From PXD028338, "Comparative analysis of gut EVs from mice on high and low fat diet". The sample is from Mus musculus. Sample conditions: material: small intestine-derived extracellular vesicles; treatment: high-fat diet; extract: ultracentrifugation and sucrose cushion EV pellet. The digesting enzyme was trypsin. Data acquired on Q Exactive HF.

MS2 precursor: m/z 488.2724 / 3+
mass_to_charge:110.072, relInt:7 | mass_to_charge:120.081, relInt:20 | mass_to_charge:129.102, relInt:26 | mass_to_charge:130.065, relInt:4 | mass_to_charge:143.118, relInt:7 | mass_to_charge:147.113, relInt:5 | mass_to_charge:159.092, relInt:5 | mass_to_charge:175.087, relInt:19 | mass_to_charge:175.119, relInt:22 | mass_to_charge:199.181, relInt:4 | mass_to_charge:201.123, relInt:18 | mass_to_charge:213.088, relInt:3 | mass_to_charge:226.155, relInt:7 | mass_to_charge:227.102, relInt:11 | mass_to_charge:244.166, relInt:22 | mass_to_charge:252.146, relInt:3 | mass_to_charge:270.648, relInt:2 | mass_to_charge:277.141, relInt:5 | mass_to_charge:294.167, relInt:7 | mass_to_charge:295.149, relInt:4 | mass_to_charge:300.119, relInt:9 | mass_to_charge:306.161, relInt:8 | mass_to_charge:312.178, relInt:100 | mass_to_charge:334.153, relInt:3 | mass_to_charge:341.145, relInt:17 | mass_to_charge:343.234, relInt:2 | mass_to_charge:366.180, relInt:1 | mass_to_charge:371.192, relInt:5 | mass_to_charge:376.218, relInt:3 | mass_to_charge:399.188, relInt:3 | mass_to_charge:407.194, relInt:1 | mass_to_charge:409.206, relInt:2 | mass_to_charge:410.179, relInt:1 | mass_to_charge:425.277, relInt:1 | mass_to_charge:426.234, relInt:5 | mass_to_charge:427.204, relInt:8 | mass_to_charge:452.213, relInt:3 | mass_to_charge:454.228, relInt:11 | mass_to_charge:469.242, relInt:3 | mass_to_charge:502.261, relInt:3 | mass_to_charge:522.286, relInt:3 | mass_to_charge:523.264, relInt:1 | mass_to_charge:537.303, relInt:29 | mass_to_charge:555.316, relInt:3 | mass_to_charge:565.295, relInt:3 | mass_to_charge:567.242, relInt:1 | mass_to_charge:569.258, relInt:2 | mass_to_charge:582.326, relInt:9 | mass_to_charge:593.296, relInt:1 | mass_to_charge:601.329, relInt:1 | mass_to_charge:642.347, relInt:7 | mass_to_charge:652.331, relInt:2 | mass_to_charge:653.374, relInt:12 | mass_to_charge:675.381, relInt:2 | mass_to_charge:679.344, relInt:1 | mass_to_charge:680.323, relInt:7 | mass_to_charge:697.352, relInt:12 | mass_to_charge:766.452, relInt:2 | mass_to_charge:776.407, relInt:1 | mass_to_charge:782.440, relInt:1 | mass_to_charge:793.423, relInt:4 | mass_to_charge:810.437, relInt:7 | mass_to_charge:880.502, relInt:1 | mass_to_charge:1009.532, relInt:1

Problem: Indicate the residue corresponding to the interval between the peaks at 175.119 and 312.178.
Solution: Between the peaks lies a gap of 137.059, matching histidine (H), for which the residue mass is 137.059.

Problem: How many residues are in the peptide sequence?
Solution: A total of 12 residues.

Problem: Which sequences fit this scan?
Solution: DLKPENLILDHR (confidence 98%)

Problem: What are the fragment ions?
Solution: y2+ at 312.18 | y1+ at 175.12 | a2+ at 201.12 | int(PEN) at 341.15 | b6+ at 697.35 | y5+ at 653.37 | int(PENL) at 454.23 | int(PE) at 227.10 | y3+ at 427.20 | y2-H2O+ at 294.17 | b6-NH3+ at 680.32 | imm(H) at 110.07 | b7+ at 810.44 | int(KP) at 226.16 | y2-NH3+ at 295.15 | int(KPEN) at 469.24 | b5-H2O+ at 565.30 | y4++ at 270.65 | y6+ at 766.45 | int(LDH) at 366.18 | y7+ at 880.50 | b6-H2O+ at 679.34 | y4-NH3+ at 523.26 | a7+ at 782.44 | y3-NH3+ at 410.18